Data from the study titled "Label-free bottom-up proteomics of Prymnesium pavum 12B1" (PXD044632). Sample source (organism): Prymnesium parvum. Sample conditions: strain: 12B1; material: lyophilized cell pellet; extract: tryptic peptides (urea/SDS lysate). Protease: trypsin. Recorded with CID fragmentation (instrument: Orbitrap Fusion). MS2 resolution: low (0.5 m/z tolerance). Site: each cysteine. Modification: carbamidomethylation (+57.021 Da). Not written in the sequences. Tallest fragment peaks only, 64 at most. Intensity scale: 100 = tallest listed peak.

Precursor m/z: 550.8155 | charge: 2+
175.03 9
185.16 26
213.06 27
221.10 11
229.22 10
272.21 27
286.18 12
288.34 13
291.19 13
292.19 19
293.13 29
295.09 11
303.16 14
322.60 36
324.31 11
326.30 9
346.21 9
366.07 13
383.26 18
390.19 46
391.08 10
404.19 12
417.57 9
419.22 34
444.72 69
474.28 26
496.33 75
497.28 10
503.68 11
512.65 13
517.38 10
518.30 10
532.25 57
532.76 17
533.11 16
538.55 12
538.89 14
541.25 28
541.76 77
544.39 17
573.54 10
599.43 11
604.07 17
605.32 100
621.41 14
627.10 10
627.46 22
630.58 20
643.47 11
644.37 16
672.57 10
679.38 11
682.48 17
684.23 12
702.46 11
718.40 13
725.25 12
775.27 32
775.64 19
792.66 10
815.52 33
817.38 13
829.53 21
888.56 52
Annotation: y1 +R at 175.03 | y2 +P at 272.21 | y3 +M(+15.99) at 419.22 | y4 +W at 605.32 | y4 2+ at 303.16 | y5 +L at 718.40 | y6 +G at 775.27 | y7 +L at 888.56 | y7 2+ at 444.72 | b2 +IV at 213.06 | b3 +L at 326.30 | b4 +G at 383.26 | b5 +L at 496.33 | b6 +W at 682.48 | b7 +M(+15.99) at 829.53 | a2 at 185.16 | parent-H2O 2+ at 541.76 | b5 isotope at 497.28
Call: IVLGLWM(+15.99)PR (prob. 99%)
Chemical formula: C52H85N13O11S | Monoisotopic mass: 1099.6212 Da | Precursor mass error: -4.3 ppm | Intensity explained: 45% | Bond coverage: 7 of 8 | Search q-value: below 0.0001 | From protein: Uncharacterized protein (AB1Y20_010715, A0AB34ISY0) | Position in protein: 182-190 | Neutral mass: 1099.616 Da | Order not fixed by the main ion series: I1-V2